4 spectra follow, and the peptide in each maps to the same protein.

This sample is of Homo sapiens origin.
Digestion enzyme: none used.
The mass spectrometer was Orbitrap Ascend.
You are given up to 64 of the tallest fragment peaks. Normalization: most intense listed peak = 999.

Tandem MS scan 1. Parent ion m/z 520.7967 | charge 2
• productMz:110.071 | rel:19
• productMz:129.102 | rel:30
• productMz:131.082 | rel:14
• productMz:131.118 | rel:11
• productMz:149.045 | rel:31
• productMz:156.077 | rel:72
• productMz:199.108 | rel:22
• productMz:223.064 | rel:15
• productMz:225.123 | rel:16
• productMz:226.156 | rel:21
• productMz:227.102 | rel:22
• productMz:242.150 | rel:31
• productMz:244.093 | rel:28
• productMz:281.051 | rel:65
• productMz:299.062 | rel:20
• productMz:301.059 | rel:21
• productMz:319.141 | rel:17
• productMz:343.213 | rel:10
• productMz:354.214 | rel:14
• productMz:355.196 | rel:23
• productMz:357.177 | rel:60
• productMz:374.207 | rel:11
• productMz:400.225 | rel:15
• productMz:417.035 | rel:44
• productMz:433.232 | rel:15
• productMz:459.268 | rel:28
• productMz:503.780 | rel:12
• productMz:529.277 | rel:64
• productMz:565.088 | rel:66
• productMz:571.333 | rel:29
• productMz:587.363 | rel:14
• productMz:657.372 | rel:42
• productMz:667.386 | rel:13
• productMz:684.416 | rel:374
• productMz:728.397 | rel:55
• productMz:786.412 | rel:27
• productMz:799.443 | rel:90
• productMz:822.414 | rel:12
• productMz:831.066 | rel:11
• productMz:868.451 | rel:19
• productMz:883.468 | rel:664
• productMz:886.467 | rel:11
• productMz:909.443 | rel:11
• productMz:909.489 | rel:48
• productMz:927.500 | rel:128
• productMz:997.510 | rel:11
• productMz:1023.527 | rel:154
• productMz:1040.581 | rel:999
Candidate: IQDPKGNRI (confident)
Ions assigned:
• productMz:110.071 | rel:19 | assignment:?
• productMz:129.102 | rel:30 | assignment:?
• productMz:131.082 | rel:14 | assignment:?
• productMz:131.118 | rel:11 | assignment:?
• productMz:149.045 | rel:31 | assignment:?
• productMz:156.077 | rel:72 | assignment:?
• productMz:199.108 | rel:22 | assignment:?
• productMz:223.064 | rel:15 | assignment:?
• productMz:225.123 | rel:16 | assignment:b2-NH3
• productMz:226.156 | rel:21 | assignment:?
• productMz:227.102 | rel:22 | assignment:?
• productMz:242.150 | rel:31 | assignment:b2
• productMz:244.093 | rel:28 | assignment:?
• productMz:281.051 | rel:65 | assignment:?
• productMz:299.062 | rel:20 | assignment:?
• productMz:301.059 | rel:21 | assignment:?
• productMz:319.141 | rel:17 | assignment:?
• productMz:343.213 | rel:10 | assignment:?
• productMz:354.214 | rel:14 | assignment:?
• productMz:355.196 | rel:23 | assignment:?
• productMz:357.177 | rel:60 | assignment:b3
• productMz:374.207 | rel:11 | assignment:?
• productMz:400.225 | rel:15 | assignment:y7^2
• productMz:417.035 | rel:44 | assignment:?
• productMz:433.232 | rel:15 | assignment:?
• productMz:459.268 | rel:28 | assignment:y4
• productMz:503.780 | rel:12 | assignment:?
• productMz:529.277 | rel:64 | assignment:?
• productMz:565.088 | rel:66 | assignment:?
• productMz:571.333 | rel:29 | assignment:?
• productMz:587.363 | rel:14 | assignment:y5
• productMz:657.372 | rel:42 | assignment:?
• productMz:667.386 | rel:13 | assignment:y6-NH3
• productMz:684.416 | rel:374 | assignment:y6
• productMz:728.397 | rel:55 | assignment:?
• productMz:786.412 | rel:27 | assignment:?
• productMz:799.443 | rel:90 | assignment:y7
• productMz:822.414 | rel:12 | assignment:?
• productMz:831.066 | rel:11 | assignment:?
• productMz:868.451 | rel:19 | assignment:?
• productMz:883.468 | rel:664 | assignment:?
• productMz:886.467 | rel:11 | assignment:?
• productMz:909.443 | rel:11 | assignment:?
• productMz:909.489 | rel:48 | assignment:b8
• productMz:927.500 | rel:128 | assignment:y8
• productMz:997.510 | rel:11 | assignment:?
• productMz:1023.527 | rel:154 | assignment:?
• productMz:1040.581 | rel:999 | assignment:precursor

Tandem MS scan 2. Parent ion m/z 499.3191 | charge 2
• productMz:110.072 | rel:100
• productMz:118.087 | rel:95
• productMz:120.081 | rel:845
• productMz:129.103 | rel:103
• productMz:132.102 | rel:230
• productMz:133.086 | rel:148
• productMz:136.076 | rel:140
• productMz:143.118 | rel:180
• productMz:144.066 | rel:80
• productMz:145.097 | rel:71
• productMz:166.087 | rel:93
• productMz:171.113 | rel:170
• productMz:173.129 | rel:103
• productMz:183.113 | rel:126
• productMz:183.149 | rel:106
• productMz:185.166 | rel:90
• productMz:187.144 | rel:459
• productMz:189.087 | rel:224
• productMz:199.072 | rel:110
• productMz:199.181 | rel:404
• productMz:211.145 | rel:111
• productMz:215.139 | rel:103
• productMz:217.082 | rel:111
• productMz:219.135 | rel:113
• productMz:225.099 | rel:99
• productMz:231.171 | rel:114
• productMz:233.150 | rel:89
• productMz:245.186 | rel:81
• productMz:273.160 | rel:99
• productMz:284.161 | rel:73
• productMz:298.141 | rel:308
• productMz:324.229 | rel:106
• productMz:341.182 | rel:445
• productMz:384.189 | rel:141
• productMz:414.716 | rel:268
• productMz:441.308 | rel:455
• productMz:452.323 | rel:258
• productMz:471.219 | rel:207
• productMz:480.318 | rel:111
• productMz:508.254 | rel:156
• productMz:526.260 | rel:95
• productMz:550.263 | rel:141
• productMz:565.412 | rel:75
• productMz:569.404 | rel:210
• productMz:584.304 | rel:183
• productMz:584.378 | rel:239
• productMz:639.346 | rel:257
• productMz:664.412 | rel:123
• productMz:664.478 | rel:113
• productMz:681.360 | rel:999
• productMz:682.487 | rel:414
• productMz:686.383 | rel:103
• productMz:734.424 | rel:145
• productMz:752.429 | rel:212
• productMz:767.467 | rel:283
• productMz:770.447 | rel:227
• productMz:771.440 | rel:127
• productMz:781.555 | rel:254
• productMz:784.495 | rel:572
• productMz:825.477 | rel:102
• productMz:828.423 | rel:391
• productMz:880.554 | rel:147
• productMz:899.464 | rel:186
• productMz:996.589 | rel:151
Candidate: DTVIKPLLV (confident)
Ions assigned:
• productMz:110.072 | rel:100 | assignment:?
• productMz:118.087 | rel:95 | assignment:y1
• productMz:120.081 | rel:845 | assignment:?
• productMz:129.103 | rel:103 | assignment:?
• productMz:132.102 | rel:230 | assignment:?
• productMz:133.086 | rel:148 | assignment:?
• productMz:136.076 | rel:140 | assignment:?
• productMz:143.118 | rel:180 | assignment:?
• productMz:144.066 | rel:80 | assignment:?
• productMz:145.097 | rel:71 | assignment:?
• productMz:166.087 | rel:93 | assignment:?
• productMz:171.113 | rel:170 | assignment:?
• productMz:173.129 | rel:103 | assignment:?
• productMz:183.113 | rel:126 | assignment:?
• productMz:183.149 | rel:106 | assignment:?
• productMz:185.166 | rel:90 | assignment:?
• productMz:187.144 | rel:459 | assignment:?
• productMz:189.087 | rel:224 | assignment:a2
• productMz:199.072 | rel:110 | assignment:b2-H2O
• productMz:199.181 | rel:404 | assignment:?
• productMz:211.145 | rel:111 | assignment:?
• productMz:215.139 | rel:103 | assignment:?
• productMz:217.082 | rel:111 | assignment:b2
• productMz:219.135 | rel:113 | assignment:?
• productMz:225.099 | rel:99 | assignment:?
• productMz:231.171 | rel:114 | assignment:y2
• productMz:233.150 | rel:89 | assignment:?
• productMz:245.186 | rel:81 | assignment:?
• productMz:273.160 | rel:99 | assignment:?
• productMz:284.161 | rel:73 | assignment:?
• productMz:298.141 | rel:308 | assignment:b3-H2O
• productMz:324.229 | rel:106 | assignment:int PLL
• productMz:341.182 | rel:445 | assignment:?
• productMz:384.189 | rel:141 | assignment:?
• productMz:414.716 | rel:268 | assignment:?
• productMz:441.308 | rel:455 | assignment:y4
• productMz:452.323 | rel:258 | assignment:int IKPL
• productMz:471.219 | rel:207 | assignment:?
• productMz:480.318 | rel:111 | assignment:?
• productMz:508.254 | rel:156 | assignment:?
• productMz:526.260 | rel:95 | assignment:?
• productMz:550.263 | rel:141 | assignment:?
• productMz:565.412 | rel:75 | assignment:?
• productMz:569.404 | rel:210 | assignment:y5
• productMz:584.304 | rel:183 | assignment:?
• productMz:584.378 | rel:239 | assignment:?
• productMz:639.346 | rel:257 | assignment:?
• productMz:664.412 | rel:123 | assignment:?
• productMz:664.478 | rel:113 | assignment:?
• productMz:681.360 | rel:999 | assignment:?
• productMz:682.487 | rel:414 | assignment:y6
• productMz:686.383 | rel:103 | assignment:?
• productMz:734.424 | rel:145 | assignment:?
• productMz:752.429 | rel:212 | assignment:?
• productMz:767.467 | rel:283 | assignment:b7
• productMz:770.447 | rel:227 | assignment:?
• productMz:771.440 | rel:127 | assignment:?
• productMz:781.555 | rel:254 | assignment:y7
• productMz:784.495 | rel:572 | assignment:?
• productMz:825.477 | rel:102 | assignment:?
• productMz:828.423 | rel:391 | assignment:?
• productMz:880.554 | rel:147 | assignment:b8
• productMz:899.464 | rel:186 | assignment:?
• productMz:996.589 | rel:151 | assignment:?

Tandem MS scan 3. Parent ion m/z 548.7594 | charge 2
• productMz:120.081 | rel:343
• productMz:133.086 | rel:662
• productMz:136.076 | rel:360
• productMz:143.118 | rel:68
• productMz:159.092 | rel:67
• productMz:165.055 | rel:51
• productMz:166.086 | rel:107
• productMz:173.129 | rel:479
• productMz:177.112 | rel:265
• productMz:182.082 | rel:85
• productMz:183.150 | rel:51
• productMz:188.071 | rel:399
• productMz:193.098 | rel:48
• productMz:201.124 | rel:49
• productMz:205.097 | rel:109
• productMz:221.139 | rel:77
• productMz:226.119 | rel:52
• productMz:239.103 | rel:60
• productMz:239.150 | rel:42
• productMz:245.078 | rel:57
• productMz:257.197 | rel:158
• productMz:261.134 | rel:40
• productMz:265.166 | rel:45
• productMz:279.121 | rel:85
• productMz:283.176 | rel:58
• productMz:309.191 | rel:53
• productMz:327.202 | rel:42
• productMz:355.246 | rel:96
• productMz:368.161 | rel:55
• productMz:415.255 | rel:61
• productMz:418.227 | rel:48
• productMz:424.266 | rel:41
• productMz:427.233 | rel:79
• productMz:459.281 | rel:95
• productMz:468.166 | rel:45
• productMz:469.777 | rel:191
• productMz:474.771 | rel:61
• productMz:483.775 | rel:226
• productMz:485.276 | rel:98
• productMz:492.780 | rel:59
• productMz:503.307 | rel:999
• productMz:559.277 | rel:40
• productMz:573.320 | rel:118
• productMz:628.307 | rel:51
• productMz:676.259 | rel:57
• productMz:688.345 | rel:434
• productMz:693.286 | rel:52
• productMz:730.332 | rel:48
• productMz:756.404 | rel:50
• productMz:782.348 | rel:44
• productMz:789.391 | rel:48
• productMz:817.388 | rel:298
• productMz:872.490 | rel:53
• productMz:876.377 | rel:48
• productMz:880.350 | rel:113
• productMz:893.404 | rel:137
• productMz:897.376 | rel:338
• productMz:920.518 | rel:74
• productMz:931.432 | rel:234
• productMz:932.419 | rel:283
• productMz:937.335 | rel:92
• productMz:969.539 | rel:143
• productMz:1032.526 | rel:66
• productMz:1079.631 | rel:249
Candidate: RVVSMDENF (confident)
Ions assigned:
• productMz:120.081 | rel:343 | assignment:Imm-F
• productMz:133.086 | rel:662 | assignment:?
• productMz:136.076 | rel:360 | assignment:?
• productMz:143.118 | rel:68 | assignment:?
• productMz:159.092 | rel:67 | assignment:?
• productMz:165.055 | rel:51 | assignment:?
• productMz:166.086 | rel:107 | assignment:y1
• productMz:173.129 | rel:479 | assignment:?
• productMz:177.112 | rel:265 | assignment:?
• productMz:182.082 | rel:85 | assignment:?
• productMz:183.150 | rel:51 | assignment:?
• productMz:188.071 | rel:399 | assignment:?
• productMz:193.098 | rel:48 | assignment:?
• productMz:201.124 | rel:49 | assignment:?
• productMz:205.097 | rel:109 | assignment:?
• productMz:221.139 | rel:77 | assignment:?
• productMz:226.119 | rel:52 | assignment:?
• productMz:239.103 | rel:60 | assignment:?
• productMz:239.150 | rel:42 | assignment:b2-NH3
• productMz:245.078 | rel:57 | assignment:?
• productMz:257.197 | rel:158 | assignment:?
• productMz:261.134 | rel:40 | assignment:?
• productMz:265.166 | rel:45 | assignment:?
• productMz:279.121 | rel:85 | assignment:?
• productMz:283.176 | rel:58 | assignment:?
• productMz:309.191 | rel:53 | assignment:?
• productMz:327.202 | rel:42 | assignment:?
• productMz:355.246 | rel:96 | assignment:b3
• productMz:368.161 | rel:55 | assignment:?
• productMz:415.255 | rel:61 | assignment:?
• productMz:418.227 | rel:48 | assignment:?
• productMz:424.266 | rel:41 | assignment:b4-H2O
• productMz:427.233 | rel:79 | assignment:?
• productMz:459.281 | rel:95 | assignment:?
• productMz:468.166 | rel:45 | assignment:?
• productMz:469.777 | rel:191 | assignment:?
• productMz:474.771 | rel:61 | assignment:?
• productMz:483.775 | rel:226 | assignment:?
• productMz:485.276 | rel:98 | assignment:?
• productMz:492.780 | rel:59 | assignment:?
• productMz:503.307 | rel:999 | assignment:?
• productMz:559.277 | rel:40 | assignment:?
• productMz:573.320 | rel:118 | assignment:b5
• productMz:628.307 | rel:51 | assignment:?
• productMz:676.259 | rel:57 | assignment:?
• productMz:688.345 | rel:434 | assignment:b6
• productMz:693.286 | rel:52 | assignment:?
• productMz:730.332 | rel:48 | assignment:?
• productMz:756.404 | rel:50 | assignment:?
• productMz:782.348 | rel:44 | assignment:?
• productMz:789.391 | rel:48 | assignment:a7
• productMz:817.388 | rel:298 | assignment:b7
• productMz:872.490 | rel:53 | assignment:?
• productMz:876.377 | rel:48 | assignment:?
• productMz:880.350 | rel:113 | assignment:?
• productMz:893.404 | rel:137 | assignment:?
• productMz:897.376 | rel:338 | assignment:?
• productMz:920.518 | rel:74 | assignment:?
• productMz:931.432 | rel:234 | assignment:b8
• productMz:932.419 | rel:283 | assignment:?
• productMz:937.335 | rel:92 | assignment:?
• productMz:969.539 | rel:143 | assignment:?
• productMz:1032.526 | rel:66 | assignment:?
• productMz:1079.631 | rel:249 | assignment:?

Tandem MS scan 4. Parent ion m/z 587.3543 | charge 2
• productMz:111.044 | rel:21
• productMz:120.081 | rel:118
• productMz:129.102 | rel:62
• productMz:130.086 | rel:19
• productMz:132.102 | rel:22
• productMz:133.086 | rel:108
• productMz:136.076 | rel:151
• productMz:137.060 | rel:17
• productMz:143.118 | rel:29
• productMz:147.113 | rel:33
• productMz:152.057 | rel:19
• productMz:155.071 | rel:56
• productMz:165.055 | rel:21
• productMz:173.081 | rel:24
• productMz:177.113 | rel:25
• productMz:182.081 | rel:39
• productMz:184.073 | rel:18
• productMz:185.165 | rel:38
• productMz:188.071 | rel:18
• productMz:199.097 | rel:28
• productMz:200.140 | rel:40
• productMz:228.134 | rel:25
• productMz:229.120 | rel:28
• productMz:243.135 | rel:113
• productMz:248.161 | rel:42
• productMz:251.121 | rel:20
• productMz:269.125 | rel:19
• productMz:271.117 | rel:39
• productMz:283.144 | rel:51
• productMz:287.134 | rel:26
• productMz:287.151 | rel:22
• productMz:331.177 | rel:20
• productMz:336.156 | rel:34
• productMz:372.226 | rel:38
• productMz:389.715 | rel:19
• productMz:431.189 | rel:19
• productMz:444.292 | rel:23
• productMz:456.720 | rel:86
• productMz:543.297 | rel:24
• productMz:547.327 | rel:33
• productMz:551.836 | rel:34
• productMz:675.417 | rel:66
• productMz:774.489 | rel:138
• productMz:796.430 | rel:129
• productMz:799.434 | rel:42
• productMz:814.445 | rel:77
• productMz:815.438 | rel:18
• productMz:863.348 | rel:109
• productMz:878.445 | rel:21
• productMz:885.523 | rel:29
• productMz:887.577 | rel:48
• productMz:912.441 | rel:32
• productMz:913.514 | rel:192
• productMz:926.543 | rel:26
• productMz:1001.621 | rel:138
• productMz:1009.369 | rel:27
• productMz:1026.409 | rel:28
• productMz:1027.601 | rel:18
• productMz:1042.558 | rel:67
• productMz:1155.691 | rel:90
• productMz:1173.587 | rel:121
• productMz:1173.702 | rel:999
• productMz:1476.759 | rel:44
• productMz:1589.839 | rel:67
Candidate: ATNIVKWITK (confident)
Ions assigned:
• productMz:111.044 | rel:21 | assignment:?
• productMz:120.081 | rel:118 | assignment:?
• productMz:129.102 | rel:62 | assignment:y1-H2O
• productMz:130.086 | rel:19 | assignment:y1-NH3
• productMz:132.102 | rel:22 | assignment:?
• productMz:133.086 | rel:108 | assignment:?
• productMz:136.076 | rel:151 | assignment:?
• productMz:137.060 | rel:17 | assignment:?
• productMz:143.118 | rel:29 | assignment:?
• productMz:147.113 | rel:33 | assignment:y1
• productMz:152.057 | rel:19 | assignment:?
• productMz:155.071 | rel:56 | assignment:?
• productMz:165.055 | rel:21 | assignment:?
• productMz:173.081 | rel:24 | assignment:?
• productMz:177.113 | rel:25 | assignment:?
• productMz:182.081 | rel:39 | assignment:?
• productMz:184.073 | rel:18 | assignment:?
• productMz:185.165 | rel:38 | assignment:?
• productMz:188.071 | rel:18 | assignment:?
• productMz:199.097 | rel:28 | assignment:?
• productMz:200.140 | rel:40 | assignment:?
• productMz:228.134 | rel:25 | assignment:?
• productMz:229.120 | rel:28 | assignment:?
• productMz:243.135 | rel:113 | assignment:?
• productMz:248.161 | rel:42 | assignment:y2
• productMz:251.121 | rel:20 | assignment:?
• productMz:269.125 | rel:19 | assignment:b3-H2O
• productMz:271.117 | rel:39 | assignment:?
• productMz:283.144 | rel:51 | assignment:?
• productMz:287.134 | rel:26 | assignment:b3
• productMz:287.151 | rel:22 | assignment:?
• productMz:331.177 | rel:20 | assignment:?
• productMz:336.156 | rel:34 | assignment:?
• productMz:372.226 | rel:38 | assignment:?
• productMz:389.715 | rel:19 | assignment:?
• productMz:431.189 | rel:19 | assignment:?
• productMz:444.292 | rel:23 | assignment:y7^2
• productMz:456.720 | rel:86 | assignment:?
• productMz:543.297 | rel:24 | assignment:?
• productMz:547.327 | rel:33 | assignment:y4
• productMz:551.836 | rel:34 | assignment:y9^2
• productMz:675.417 | rel:66 | assignment:y5
• productMz:774.489 | rel:138 | assignment:y6
• productMz:796.430 | rel:129 | assignment:b7-NH3
• productMz:799.434 | rel:42 | assignment:?
• productMz:814.445 | rel:77 | assignment:?
• productMz:815.438 | rel:18 | assignment:?
• productMz:863.348 | rel:109 | assignment:?
• productMz:878.445 | rel:21 | assignment:?
• productMz:885.523 | rel:29 | assignment:?
• productMz:887.577 | rel:48 | assignment:y7
• productMz:912.441 | rel:32 | assignment:?
• productMz:913.514 | rel:192 | assignment:?
• productMz:926.543 | rel:26 | assignment:b8
• productMz:1001.621 | rel:138 | assignment:y8
• productMz:1009.369 | rel:27 | assignment:?
• productMz:1026.409 | rel:28 | assignment:?
• productMz:1027.601 | rel:18 | assignment:b9
• productMz:1042.558 | rel:67 | assignment:?
• productMz:1155.691 | rel:90 | assignment:?
• productMz:1173.587 | rel:121 | assignment:?
• productMz:1173.702 | rel:999 | assignment:precursor
• productMz:1476.759 | rel:44 | assignment:?
• productMz:1589.839 | rel:67 | assignment:?

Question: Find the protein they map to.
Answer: Alpha-2-macroglobulin (A2M, P01023).

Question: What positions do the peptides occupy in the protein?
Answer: RVVSMDENF (147-155), IQDPKGNRI (167-175), DTVIKPLLV (897-905), ATNIVKWITK (1231-1240).

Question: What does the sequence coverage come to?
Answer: The peptides cover 37 of the 1474 residues, i.e. 3%.